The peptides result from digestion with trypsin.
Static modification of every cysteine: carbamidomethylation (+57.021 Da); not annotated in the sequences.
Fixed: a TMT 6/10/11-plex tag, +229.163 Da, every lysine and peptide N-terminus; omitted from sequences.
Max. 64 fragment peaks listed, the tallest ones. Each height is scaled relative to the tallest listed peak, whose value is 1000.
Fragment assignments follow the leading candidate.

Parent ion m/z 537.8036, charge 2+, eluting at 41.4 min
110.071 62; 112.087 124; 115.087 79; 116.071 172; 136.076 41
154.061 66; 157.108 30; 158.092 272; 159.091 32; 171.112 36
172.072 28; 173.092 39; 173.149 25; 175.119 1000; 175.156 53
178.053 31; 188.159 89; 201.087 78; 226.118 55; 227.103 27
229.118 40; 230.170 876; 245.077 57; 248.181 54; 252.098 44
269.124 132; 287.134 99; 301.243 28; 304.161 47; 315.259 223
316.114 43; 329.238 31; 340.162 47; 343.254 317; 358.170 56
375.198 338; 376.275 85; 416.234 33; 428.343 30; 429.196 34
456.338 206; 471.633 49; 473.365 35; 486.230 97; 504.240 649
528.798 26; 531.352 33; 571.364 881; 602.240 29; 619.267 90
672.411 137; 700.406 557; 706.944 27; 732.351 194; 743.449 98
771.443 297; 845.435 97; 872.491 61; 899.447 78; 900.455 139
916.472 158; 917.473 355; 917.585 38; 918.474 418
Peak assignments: {"175.119": "y1+", "571.364": "b3+", "230.170": "whole tag", "504.240": "y4+", "700.406": "b4+", "375.198": "y3+", "343.254": "b1+", "771.443": "b5+", "158.092": "y1-NH3+", "315.259": "a1+", "456.338": "b2+", "732.351": "y6+", "672.411": "a4+", "112.087": "R-NH3 immonium", "287.134": "y2-NH3+", "743.449": "a5+", "486.230": "y4-H2O+", "619.267": "y5+", "201.087": "int(EA)", "245.077": "int(DE)", "358.170": "y3-NH3+", "304.161": "y2+", "316.114": "int(DEA)", "229.118": "int(LD)", "173.092": "int(EA-CO)", "429.196": "int(LDEA)", "157.108": "y1-H2O+", "428.343": "a2+", "602.240": "y5-NH3+", "528.798": "prec-H2O++"}
Possible sequences: {"LLDEAER": 0.99}
Calculated monoisotopic mass: 1073.5920 Da | Share of listed intensity explained: 72% | Precursor neutral mass: 1073.593 Da | Order not fixed by the main ion series: none